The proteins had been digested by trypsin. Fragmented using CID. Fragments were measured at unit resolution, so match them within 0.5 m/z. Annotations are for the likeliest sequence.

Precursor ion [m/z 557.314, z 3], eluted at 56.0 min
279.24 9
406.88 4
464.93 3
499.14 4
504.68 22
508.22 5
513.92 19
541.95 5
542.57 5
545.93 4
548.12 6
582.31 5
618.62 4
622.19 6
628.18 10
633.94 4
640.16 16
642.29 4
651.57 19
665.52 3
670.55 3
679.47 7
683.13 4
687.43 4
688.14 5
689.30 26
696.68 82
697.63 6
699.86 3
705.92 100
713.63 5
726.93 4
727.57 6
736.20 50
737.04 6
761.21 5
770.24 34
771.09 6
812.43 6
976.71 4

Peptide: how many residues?
15 residues in total.

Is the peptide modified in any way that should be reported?
Modifications to report: none.

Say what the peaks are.
| m/z | ion |
|---|---|
| 279.24 | y2 +FL |
| 622.19 | y11(2+) |
| 679.47 | y12(2+) +D |
| 736.20 | y13(2+) +L |
| 628.18 | b6 |
| 727.57 | b7 +V |
| 582.31 | b11(2+) |
| 640.16 | b12(2+) +D |
| 696.68 | b13(2+) +I |
| 770.24 | b14(2+) +F |
| 504.68 | b10-H2O(2+) |
| 513.92 | b10(2+) or b14(3+) |

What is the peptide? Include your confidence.
AKLDSIVNKGHDIFL
P(correct): 99%

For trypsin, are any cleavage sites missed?
The peptide has 2, after K2 and K9.